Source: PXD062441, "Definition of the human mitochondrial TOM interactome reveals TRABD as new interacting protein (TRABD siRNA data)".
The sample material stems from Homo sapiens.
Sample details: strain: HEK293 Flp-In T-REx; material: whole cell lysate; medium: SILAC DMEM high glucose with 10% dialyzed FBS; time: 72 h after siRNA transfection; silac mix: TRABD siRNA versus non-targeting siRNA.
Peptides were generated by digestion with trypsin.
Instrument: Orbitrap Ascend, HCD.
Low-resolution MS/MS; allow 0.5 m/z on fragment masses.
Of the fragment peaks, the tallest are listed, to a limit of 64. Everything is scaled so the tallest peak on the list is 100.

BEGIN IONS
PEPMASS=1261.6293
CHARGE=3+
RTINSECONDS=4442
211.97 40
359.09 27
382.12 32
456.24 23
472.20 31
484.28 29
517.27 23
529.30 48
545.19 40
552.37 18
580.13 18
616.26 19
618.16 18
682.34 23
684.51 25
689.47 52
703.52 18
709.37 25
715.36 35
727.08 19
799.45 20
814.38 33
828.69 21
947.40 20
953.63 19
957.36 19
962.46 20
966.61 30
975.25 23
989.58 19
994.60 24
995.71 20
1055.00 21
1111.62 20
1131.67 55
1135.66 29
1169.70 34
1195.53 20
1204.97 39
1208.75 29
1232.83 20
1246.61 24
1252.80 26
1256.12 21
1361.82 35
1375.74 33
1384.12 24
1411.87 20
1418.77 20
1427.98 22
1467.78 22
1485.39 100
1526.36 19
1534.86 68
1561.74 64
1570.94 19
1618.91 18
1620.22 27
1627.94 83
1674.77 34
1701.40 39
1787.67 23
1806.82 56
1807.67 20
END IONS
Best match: (cam)-IPNFWVTTFVNHPQVSALLGEEDEEALHYLTR
ID confidence: 35%
Measured neutral mass: 3781.866 Da
Fragment assignments: b3 at 382.12 | b4 at 529.30 | y4 at 552.37 | y5 at 689.47 | b5 at 715.36 | b6 at 814.38 | b17-H2O^2 at 989.58 | b18^2 at 1055.00 | b19^2 at 1111.62 | y9 at 1131.67 | y20^2 or a9 at 1135.66 | b21^2 or y31^3 at 1204.97 | y10 at 1246.61 | y11 at 1375.74 | y24^2 at 1384.12 | y26^2 at 1485.39 | y27^2 at 1534.86 | y13 at 1561.74 | y28-H2O^2 at 1618.91 | y28^2 at 1627.94 | y14 at 1674.77 | y29^2 at 1701.40 | y15 at 1787.67 | y31^2 at 1806.82